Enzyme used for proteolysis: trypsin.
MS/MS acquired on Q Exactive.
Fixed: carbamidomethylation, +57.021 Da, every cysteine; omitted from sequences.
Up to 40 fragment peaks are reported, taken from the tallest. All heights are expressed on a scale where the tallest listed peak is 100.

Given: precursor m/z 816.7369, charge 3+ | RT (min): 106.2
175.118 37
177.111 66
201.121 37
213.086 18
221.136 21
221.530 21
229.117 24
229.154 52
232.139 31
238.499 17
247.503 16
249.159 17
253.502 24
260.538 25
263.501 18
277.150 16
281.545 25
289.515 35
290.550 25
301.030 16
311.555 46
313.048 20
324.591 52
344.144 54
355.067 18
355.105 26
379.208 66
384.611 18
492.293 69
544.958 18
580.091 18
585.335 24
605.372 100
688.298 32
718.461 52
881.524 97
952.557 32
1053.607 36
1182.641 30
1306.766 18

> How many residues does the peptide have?
Peptide length = 21 residues.

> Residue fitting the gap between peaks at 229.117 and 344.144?
Gap of 115.027 observed, consistent with residue mass 115.027 for aspartate (D).

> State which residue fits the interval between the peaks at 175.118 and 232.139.
The spacing of 57.021 matches glycine (G), whose residue mass is 57.021.

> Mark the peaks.
605.372 (y5+); 881.524 (y7+); 492.293 (y4+); 379.208 (y3+); 344.144 (b3+); 718.461 (y6+); 175.118 (y1+); 201.121 (a2+); 1053.607 (y9+); 952.557 (y8+); 688.298 (b6+); 232.139 (y2+); 1182.641 (y10+); 229.117 (b2+)

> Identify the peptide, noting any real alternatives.
  VEDLCAQSSYLETAYLLLFGR | high

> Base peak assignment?
m/z 605.372 corresponds to y5+, i.e. the last 5 residues (LLFGR), charge 1+.